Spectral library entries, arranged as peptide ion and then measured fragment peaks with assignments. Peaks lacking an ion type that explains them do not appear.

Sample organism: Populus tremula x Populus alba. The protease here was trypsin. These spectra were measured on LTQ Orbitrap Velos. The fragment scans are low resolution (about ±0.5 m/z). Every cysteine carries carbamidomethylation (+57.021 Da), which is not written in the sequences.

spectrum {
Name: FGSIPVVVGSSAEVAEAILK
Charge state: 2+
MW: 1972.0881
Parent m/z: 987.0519
377.25   6 (a4+)
387.21   6 (b4-H2O+)
405.23   8 (b4+)
573.48   12 (y5+)
601.43   6 (b6+)
644.44   6 (y6+)
682.53   10 (b7-H2O+)
743.59   11 (y7+)
781.57   30 (b8-H2O+)
782.51   16 (b8-H2O+ isotope)
785.31   46 (y16++)
872.58   11 (y8+)
943.68   21 (y9+ or b10+)
1030.73   15 (y10+)
1031.72   8 (y10+ isotope)
1117.72   17 (y11+)
1118.75   13 (y11+ isotope)
1174.74   100 (y12+)
1175.70   55 (y12+ isotope)
1273.82   45 (y13+)
1274.87   30 (y13+ isotope)
1372.94   23 (y14+)
1373.95   16 (y14+ isotope)
1400.78   32 (b15+)
1401.79   26 (b15+ isotope)
1569.13   61 (y16+)
1570.03   55 (y16+ isotope)
}
Conf.: almost certain